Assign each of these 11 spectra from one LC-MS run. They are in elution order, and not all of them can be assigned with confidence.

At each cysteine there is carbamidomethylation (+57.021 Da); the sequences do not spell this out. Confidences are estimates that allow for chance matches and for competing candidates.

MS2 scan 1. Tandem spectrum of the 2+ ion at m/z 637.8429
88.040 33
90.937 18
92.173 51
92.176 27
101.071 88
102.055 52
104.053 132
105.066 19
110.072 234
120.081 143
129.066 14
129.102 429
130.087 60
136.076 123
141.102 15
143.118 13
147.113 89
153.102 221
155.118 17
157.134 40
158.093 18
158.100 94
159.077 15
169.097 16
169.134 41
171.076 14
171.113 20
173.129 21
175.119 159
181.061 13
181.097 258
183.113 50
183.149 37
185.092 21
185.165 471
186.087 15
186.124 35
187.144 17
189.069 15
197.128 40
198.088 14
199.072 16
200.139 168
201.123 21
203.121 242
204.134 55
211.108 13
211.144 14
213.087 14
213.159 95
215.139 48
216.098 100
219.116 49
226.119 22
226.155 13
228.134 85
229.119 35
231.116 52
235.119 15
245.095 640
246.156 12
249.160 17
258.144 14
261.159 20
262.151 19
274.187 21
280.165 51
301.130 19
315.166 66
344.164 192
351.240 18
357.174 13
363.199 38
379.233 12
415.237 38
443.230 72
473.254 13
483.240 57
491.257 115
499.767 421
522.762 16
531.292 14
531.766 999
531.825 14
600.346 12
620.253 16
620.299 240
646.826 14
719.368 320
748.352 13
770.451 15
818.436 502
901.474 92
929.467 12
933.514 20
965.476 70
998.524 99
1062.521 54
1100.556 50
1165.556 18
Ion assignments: nothing assigned
Best match: unassigned
Measured neutral mass: 1273.671 Da

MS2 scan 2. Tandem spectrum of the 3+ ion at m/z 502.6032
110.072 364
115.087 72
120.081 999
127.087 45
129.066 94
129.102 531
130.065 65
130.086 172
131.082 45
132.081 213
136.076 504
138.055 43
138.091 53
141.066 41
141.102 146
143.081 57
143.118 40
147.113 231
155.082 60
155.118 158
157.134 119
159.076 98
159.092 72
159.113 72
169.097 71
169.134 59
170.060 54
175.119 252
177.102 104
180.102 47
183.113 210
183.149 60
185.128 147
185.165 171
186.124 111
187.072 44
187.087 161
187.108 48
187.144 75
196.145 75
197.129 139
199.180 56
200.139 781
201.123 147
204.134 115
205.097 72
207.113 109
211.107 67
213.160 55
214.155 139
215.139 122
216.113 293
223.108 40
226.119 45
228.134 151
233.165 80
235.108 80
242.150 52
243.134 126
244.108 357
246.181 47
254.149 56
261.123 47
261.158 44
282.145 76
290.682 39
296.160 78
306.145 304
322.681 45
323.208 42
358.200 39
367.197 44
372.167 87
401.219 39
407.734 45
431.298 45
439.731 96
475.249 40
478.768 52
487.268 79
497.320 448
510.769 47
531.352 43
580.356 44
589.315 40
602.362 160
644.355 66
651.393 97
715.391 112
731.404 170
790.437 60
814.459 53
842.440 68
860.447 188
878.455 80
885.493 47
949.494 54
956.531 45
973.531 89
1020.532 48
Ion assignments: nothing assigned
Best match: no reliable match
Measured neutral mass: 1504.788 Da

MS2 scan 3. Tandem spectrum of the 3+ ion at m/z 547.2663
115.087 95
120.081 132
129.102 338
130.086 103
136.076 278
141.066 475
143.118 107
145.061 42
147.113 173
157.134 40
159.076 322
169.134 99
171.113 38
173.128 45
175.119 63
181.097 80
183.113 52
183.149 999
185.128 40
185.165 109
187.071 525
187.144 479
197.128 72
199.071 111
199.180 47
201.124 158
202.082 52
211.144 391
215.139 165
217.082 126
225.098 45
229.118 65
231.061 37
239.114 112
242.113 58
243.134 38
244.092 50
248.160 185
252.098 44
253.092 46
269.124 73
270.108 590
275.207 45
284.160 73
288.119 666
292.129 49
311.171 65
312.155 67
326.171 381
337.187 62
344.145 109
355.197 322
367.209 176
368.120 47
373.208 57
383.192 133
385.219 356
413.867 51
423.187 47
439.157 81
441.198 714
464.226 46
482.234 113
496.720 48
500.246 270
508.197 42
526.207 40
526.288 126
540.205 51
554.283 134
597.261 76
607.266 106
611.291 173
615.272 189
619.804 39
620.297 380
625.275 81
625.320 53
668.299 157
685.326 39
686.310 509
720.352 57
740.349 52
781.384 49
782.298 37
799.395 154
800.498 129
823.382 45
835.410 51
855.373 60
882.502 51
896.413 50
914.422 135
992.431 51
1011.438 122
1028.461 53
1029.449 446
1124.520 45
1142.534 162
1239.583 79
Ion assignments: nothing assigned
Best match: unassigned
Measured neutral mass: 1638.777 Da

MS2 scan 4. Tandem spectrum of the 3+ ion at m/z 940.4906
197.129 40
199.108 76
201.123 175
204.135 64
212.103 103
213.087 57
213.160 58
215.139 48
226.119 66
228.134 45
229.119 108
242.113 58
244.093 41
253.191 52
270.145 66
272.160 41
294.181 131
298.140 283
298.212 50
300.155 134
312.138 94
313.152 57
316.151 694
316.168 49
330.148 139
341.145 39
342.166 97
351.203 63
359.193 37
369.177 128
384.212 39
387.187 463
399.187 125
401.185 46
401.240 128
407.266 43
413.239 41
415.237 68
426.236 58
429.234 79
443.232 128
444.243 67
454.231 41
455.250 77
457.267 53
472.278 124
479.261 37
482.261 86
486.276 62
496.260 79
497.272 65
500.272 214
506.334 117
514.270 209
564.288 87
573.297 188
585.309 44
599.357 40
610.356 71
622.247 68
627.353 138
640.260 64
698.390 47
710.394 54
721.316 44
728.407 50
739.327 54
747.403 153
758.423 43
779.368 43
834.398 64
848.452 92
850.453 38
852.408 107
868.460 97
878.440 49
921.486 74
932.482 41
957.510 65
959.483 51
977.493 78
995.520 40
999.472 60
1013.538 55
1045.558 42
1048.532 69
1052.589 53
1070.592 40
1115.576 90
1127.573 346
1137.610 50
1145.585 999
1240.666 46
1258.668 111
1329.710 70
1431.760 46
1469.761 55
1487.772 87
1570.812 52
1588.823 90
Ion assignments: nothing assigned
Best match: unknown
Measured neutral mass: 2818.450 Da

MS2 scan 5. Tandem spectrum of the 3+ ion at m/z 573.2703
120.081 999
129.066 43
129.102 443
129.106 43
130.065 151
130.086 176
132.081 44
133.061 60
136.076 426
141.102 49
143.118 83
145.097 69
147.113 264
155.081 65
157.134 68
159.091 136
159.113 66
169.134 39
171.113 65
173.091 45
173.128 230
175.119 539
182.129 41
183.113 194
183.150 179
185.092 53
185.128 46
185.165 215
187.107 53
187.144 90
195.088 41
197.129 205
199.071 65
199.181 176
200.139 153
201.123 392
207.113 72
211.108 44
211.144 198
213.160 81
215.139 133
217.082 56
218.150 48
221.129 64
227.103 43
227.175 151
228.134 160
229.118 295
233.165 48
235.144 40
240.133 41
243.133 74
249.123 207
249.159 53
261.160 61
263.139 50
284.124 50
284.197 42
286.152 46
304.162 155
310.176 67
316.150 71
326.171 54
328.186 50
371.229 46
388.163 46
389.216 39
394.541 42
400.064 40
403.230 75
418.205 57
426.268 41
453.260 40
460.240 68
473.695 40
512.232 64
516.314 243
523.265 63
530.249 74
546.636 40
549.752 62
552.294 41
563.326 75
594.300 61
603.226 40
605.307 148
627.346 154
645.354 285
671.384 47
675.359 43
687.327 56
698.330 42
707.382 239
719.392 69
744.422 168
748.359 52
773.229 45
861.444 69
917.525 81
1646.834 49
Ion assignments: nothing assigned
Best match: no peptide assigned
Measured neutral mass: 1716.789 Da

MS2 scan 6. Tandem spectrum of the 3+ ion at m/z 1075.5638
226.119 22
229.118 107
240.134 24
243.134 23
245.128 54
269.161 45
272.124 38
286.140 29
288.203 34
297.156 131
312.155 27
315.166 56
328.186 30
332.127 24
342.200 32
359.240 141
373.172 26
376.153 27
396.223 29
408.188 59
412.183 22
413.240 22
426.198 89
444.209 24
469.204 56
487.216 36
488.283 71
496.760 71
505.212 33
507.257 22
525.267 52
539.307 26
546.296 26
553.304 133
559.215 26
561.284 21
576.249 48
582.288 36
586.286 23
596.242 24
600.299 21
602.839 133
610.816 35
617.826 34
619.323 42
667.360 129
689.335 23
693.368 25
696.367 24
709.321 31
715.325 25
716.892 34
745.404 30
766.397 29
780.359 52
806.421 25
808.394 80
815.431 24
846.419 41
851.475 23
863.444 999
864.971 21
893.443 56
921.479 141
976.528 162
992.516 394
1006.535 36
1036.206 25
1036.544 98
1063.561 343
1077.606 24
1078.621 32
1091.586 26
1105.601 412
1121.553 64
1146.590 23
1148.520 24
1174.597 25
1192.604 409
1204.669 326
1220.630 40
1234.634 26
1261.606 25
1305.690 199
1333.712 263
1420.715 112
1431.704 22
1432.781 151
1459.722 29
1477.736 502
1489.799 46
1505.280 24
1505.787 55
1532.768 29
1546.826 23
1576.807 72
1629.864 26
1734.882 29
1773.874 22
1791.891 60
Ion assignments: nothing assigned
Best match: no peptide assigned
Measured neutral mass: 3223.670 Da

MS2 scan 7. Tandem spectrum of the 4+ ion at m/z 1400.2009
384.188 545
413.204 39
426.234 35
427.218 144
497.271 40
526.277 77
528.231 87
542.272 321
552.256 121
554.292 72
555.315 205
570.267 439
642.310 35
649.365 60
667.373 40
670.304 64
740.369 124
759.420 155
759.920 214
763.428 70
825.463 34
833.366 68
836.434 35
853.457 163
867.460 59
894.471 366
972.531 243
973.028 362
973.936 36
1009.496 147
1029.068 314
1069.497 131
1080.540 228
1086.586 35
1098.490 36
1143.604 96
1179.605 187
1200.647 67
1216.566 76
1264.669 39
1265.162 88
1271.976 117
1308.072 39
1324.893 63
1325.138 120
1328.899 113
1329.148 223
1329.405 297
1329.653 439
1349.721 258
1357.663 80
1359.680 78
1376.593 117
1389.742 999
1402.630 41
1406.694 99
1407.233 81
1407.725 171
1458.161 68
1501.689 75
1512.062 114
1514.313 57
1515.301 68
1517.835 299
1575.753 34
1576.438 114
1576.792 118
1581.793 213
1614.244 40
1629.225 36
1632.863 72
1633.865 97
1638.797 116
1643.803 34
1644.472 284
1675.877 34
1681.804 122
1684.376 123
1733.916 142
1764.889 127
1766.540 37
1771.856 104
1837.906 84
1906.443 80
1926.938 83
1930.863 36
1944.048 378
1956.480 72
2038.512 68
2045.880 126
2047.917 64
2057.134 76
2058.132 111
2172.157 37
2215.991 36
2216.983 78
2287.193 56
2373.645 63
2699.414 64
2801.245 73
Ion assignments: nothing assigned
Best match: not identified
Measured neutral mass: 5596.774 Da

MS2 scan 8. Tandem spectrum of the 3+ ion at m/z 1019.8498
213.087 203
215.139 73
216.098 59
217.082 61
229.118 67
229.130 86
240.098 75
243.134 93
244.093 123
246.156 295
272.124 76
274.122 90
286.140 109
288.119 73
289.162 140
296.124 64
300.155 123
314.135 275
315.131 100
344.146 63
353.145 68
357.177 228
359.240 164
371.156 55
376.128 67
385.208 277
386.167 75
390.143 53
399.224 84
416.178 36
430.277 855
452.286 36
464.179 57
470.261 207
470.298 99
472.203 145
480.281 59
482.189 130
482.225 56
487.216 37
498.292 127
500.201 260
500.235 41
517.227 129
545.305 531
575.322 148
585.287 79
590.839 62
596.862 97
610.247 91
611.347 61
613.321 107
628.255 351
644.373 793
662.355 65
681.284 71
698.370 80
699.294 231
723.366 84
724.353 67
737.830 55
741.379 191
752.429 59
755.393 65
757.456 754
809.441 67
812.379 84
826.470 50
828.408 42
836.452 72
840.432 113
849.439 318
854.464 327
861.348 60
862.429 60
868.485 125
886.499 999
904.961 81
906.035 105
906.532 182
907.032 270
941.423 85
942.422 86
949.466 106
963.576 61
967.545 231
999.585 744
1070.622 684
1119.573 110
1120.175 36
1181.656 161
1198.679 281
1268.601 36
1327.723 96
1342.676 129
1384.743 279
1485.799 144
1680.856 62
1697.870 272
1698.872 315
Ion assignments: nothing assigned
Best match: unknown
Measured neutral mass: 3056.528 Da

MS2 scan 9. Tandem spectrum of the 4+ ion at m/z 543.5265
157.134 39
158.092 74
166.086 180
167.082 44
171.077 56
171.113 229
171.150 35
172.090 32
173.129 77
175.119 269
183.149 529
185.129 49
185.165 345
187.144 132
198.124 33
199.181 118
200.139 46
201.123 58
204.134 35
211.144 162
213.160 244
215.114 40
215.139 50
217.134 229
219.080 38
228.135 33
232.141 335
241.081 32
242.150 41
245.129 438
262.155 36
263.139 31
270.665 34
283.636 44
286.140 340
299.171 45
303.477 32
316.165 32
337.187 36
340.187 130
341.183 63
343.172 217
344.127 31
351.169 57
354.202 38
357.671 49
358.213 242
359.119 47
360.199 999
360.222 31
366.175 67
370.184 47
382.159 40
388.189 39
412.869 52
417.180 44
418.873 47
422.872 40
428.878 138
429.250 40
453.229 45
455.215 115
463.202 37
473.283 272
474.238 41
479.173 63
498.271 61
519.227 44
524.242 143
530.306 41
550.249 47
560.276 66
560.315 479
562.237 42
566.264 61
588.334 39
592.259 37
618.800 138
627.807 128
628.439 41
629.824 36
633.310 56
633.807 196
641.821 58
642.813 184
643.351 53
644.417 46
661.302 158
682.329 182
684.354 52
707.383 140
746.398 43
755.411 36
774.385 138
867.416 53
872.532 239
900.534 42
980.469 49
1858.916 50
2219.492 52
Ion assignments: nothing assigned
Best match: none found
Measured neutral mass: 2170.077 Da

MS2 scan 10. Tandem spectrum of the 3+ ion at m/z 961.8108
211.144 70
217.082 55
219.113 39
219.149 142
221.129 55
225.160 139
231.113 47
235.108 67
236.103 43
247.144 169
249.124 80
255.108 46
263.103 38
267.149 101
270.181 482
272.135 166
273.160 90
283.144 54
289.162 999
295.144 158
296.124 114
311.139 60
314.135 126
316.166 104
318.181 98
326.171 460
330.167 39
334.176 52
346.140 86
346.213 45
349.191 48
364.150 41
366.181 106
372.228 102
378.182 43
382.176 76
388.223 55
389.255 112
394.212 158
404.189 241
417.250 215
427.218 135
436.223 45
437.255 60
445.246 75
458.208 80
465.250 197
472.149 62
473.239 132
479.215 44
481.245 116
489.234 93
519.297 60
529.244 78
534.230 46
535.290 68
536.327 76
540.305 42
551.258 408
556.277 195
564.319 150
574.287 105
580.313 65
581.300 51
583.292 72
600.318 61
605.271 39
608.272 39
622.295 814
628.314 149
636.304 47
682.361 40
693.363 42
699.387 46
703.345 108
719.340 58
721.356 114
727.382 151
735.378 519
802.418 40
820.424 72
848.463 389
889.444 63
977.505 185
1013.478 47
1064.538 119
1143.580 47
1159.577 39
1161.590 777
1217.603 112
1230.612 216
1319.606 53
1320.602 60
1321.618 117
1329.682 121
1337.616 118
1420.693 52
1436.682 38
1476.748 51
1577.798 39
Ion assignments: nothing assigned
Best match: unknown
Measured neutral mass: 2882.411 Da

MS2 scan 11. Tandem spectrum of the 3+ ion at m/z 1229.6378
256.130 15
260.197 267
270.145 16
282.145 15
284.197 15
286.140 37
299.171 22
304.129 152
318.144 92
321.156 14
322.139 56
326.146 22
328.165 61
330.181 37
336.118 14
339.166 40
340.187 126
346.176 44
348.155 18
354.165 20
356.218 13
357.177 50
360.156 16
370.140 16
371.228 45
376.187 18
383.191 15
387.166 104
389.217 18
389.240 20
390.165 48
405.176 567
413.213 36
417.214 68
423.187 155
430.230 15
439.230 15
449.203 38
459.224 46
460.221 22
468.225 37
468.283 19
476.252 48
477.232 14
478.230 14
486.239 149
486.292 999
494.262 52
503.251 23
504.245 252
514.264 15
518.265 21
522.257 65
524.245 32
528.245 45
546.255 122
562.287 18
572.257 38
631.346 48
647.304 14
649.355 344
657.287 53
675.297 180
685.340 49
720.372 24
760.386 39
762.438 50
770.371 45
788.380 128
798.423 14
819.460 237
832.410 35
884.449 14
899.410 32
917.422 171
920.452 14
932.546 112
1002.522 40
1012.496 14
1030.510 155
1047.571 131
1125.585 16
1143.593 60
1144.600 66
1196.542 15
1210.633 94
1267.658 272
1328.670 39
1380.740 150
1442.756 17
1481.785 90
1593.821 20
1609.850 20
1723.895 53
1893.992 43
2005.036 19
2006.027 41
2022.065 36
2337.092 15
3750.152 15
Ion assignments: 260.197 [y2 +IK]; 389.240 [y3 +E]; 486.292 [y4 +P]; 649.355 [y5 +Y]; 762.438 [y6 +L]; 819.460 [y7 +G]; 932.546 [y8 +I]; 1047.571 [y9 +D]; 1210.633 [y10 +Y]; 1267.658 [y11 +G]; 1380.740 [y12 +L]; 1481.785 [y13 +T]; 1609.850 [y14 +Q]; 1723.895 [y15 +N]; 1893.992 [y17 +GL]; 2022.065 [y18 +Q]; 322.139 [b3 +SSF]; 423.187 [b4 +T]; 522.257 [b5 +V]; 1196.542 [b11]; 371.228 [y3-H2O]; 468.283 [y4-H2O]; 631.346 [y5-H2O]; 2005.036 [y18-NH3]; 1002.522 [y18-H2O++]; 304.129 [b3-H2O]; 405.176 [b4-H2O]; 504.245 [b5-H2O]; 920.452 [b9-H2O]; 494.262 [a5]; 284.197 [int(IGL)]; 286.140 [int(DIG)]; 299.171 [int(IQG)]; 328.165 [int(PTF-H2O)]; 336.118 [int(GYD)]; 340.187 [int(PEI)]; 346.176 [int(PTF)]; 348.155 [int(FAE)]; 356.218 [int(IEL)]; 390.165 [int(YPE)]; 413.213 [int(QGLN)]; 417.214 [int(PTFA)]; 449.203 [int(TFAE)]; 503.251 [int(LYPE)]; 546.255 [int(PTFAE)]; 675.297 [int(PTFAEE)]; 2006.027 [y18-NH3 isotope]
Best match: SSFTVPTFAEEIELIQGLNQTLGYDIGLYPEIK via the M+1 peak
Est. probability: 90%
PTMs: none | Formula: C170H261N37O54 | Calculated mass: 3684.8815 Da | Measured neutral mass: 3685.892 Da (M+1 peak) | Stretches of unproven order: S1-F3, P6-E11, I12-I15, G17-L18, I32-K33

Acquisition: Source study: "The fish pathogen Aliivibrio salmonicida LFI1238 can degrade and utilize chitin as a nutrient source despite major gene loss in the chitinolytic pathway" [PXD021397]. Sample source (organism): Aliivibrio salmonicida LFI1238. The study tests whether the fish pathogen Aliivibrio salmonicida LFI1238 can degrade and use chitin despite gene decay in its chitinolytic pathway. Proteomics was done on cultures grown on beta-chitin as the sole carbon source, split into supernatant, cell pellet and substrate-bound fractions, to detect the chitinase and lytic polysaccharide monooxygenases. Conditions of this sample: strain: LFI1238; medium: minimal medium with 1% beta-chitin as sole carbon source; time: mid-exponential phase. Peptides were produced with trypsin as the protease. How were the spectra acquired? On Q Exactive, using HCD.